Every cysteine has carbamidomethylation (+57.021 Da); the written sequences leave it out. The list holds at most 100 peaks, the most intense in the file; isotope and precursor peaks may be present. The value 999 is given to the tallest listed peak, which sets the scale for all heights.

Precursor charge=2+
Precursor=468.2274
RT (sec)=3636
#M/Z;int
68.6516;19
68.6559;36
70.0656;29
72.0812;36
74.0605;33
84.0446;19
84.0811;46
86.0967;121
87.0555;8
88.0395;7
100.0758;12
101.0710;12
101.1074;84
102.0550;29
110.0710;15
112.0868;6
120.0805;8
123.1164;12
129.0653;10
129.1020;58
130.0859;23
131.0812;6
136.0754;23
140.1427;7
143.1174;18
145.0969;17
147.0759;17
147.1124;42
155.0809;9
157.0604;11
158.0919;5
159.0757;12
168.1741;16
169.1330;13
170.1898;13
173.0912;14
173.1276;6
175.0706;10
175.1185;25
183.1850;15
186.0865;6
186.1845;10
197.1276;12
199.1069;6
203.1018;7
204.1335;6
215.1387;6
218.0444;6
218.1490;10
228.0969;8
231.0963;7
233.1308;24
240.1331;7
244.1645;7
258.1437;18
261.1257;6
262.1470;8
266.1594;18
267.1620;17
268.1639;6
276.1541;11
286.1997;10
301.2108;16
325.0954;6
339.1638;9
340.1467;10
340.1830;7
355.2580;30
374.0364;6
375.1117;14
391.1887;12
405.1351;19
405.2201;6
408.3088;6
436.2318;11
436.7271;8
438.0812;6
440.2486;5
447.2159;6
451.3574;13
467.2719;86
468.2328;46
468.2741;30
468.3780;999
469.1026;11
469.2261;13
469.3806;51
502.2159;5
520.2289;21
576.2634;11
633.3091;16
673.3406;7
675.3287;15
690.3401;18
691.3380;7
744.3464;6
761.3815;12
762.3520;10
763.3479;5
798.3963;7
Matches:
1) SSAGLEESR, probability 0.99
Modified residues: none
Molecular formula: C36H62N12O17
Precursor mass error: +5.0 ppm
Explained intensity: 13%
Bond coverage: 7 of 8
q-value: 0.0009
Protein's organism: Danio rerio
Precursor neutral mass: 934.440 Da
Fragment assignments:
- 175.1185: y1 +R
- 262.1470: y2 +S
- 391.1887: y3 +E
- 520.2289: y4 +E
- 633.3091: y5 +L
- 690.3401: y6 +G
- 761.3815: y7 +A
- 175.0706: b2 +SS
- 158.0919: y1-NH3
- 502.2159: y4-H2O
- 744.3464: y7-NH3
- 157.0604: b2-H2O
- 228.0969: b3-H2O
- 147.0759: a2
- 84.0446: E-H2O immonium
- 86.0967: L/I immonium
- 102.0550: E immonium
- 112.0868: R-NH3 immonium
- 691.3380: y6 isotope

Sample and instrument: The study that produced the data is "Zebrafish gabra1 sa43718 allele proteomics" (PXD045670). Origin (species): Danio rerio. Sample conditions: material: whole brain homogenate. Protease used: trypsin. What were the spectra measured on? Q Exactive.